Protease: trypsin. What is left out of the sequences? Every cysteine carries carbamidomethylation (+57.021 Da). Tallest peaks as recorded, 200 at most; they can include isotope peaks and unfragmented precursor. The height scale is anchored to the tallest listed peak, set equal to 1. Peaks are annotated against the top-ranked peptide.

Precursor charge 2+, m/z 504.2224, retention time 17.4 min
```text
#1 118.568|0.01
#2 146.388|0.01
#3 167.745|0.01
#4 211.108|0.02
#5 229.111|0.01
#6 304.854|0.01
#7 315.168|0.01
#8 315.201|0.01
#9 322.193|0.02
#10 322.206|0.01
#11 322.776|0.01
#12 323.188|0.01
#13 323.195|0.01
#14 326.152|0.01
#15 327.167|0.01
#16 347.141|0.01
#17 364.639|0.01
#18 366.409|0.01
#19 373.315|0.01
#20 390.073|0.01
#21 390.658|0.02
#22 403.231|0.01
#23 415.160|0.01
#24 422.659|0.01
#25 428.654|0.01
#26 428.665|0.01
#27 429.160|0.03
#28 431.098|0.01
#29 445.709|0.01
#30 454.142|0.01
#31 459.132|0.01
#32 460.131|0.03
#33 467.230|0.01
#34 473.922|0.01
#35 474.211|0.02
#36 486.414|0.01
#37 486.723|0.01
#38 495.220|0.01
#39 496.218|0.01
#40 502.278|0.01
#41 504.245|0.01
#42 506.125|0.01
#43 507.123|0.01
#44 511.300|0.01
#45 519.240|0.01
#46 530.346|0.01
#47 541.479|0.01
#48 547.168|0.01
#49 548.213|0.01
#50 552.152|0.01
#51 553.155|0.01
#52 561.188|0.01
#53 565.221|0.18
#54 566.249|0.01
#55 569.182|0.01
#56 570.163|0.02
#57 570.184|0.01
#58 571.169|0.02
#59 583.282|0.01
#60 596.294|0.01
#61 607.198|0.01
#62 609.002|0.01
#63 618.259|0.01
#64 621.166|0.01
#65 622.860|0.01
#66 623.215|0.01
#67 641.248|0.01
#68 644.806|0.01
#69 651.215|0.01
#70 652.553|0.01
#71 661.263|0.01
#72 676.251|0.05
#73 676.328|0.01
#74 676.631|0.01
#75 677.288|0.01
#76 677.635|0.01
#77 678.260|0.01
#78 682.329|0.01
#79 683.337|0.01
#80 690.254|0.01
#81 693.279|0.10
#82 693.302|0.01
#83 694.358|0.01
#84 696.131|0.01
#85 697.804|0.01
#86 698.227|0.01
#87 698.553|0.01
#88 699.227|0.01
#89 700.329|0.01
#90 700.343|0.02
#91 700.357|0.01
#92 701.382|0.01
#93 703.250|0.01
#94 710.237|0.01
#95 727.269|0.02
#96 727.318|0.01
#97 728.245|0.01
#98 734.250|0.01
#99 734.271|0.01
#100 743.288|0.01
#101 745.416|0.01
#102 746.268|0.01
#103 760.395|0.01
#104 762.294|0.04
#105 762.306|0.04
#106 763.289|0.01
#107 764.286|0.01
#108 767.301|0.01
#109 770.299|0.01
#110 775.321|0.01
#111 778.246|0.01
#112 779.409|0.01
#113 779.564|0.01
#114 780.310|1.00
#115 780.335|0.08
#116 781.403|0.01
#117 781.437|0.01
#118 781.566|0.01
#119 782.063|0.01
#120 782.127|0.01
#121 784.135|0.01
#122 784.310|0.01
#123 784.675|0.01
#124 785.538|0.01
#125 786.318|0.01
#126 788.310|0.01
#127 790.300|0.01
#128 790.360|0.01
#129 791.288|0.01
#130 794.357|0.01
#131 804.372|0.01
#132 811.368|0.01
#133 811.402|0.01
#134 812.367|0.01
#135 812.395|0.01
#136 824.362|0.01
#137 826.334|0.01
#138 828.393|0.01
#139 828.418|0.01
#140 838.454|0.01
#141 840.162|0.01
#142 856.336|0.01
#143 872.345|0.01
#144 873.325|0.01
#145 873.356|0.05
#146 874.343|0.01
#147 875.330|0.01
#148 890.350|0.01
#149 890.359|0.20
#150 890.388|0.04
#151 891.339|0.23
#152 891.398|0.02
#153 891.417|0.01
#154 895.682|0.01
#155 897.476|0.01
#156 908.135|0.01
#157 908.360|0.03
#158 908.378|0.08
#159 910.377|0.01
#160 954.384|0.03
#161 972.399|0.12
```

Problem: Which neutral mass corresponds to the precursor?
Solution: The value is 1006.430 Da, the product of (m/z − 1.00728) and 2.

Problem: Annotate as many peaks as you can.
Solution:
ion	m/z
y2 +FR	322.193
y3 +Y[Phospho]	565.221
y4 +Q	693.279
y4(2+)	347.141
y5 +S	780.310
y5(2+)	390.658
y6 +Q	908.360
b3 +VQS	315.168
y4-NH3	676.251
y5-H2O	762.294
y6-H2O	890.359
y6-NH3	891.339
b2-NH3	211.108
parent-H2O(2+)	495.220
internal SQY[Phospho]	459.132

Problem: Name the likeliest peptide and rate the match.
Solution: VQSQY[Phospho]FR
How sure: very high
Runners-up: nothing close